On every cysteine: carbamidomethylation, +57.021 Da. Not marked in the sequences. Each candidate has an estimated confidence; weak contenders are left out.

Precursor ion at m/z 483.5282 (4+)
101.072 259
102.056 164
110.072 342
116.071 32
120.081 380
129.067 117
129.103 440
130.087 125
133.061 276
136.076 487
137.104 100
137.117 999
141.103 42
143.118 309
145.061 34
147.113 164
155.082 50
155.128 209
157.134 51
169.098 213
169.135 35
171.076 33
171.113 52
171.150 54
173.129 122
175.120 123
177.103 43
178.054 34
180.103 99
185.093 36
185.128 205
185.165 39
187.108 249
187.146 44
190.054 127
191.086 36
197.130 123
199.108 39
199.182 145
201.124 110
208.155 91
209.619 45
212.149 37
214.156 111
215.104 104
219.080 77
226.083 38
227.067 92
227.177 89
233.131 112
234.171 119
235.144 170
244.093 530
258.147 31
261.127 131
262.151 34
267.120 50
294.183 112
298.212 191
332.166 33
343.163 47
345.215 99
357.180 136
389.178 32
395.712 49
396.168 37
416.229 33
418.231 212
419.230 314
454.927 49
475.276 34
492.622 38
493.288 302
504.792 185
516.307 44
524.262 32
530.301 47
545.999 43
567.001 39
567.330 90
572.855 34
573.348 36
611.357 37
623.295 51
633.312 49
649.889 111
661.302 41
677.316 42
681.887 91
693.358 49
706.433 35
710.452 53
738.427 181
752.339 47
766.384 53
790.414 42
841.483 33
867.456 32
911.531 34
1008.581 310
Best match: VDQIIM[+15.9949]AK[+8.0142]PAGGPK[+8.0142]PPSGK[+8.0142] (very high)
PTMs: oxidation on M6, a heavy SILAC label on K8, a heavy SILAC label on K14 and a heavy SILAC label on K19; Molecular formula: C66[13C]18H143N17[15N]6O25S; Calculated monoisotopic mass: 1930.0772 Da; Error: +3.3 ppm; Matched intensity: 28%; Cleavages seen: 10 of 18; Measured neutral mass: 1930.084 Da; Stretches of unproven order: V1-D2, M6-A7, A10-K14, P15-S17
Fragment annotation: 155.128: y1 +K[+8.0142], 212.149: y2 +G, 493.288: y5 +PPS, 911.531: y10, 1008.581: y11 +P, 504.792: y11++, 572.855: y12++ +K[+8.0142], 681.887: y14++ +M[+15.9949]A, 454.927: y14+++, 738.427: y15++ +I, 492.622: y15+++, 215.104: b2 +VD, 343.163: b3 +Q, 137.117: y1-H2O, 475.276: y5-H2O, 649.889: y14-CH4SO++, 706.433: y15-CH4SO++, 187.108: a2, 101.072: Imm-Q

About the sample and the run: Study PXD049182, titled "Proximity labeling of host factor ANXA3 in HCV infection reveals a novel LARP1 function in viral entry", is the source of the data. Sample conditions: organism: Homo sapiens; hepatitis C virus; strain: Huh7.5; material: cell lysate streptavidin pull-down; extract: biotinylated proteins, streptavidin enrichment, in-gel trypsin digest. The digest was prepared with trypsin. Instrument: Q Exactive; fragmentation: HCD.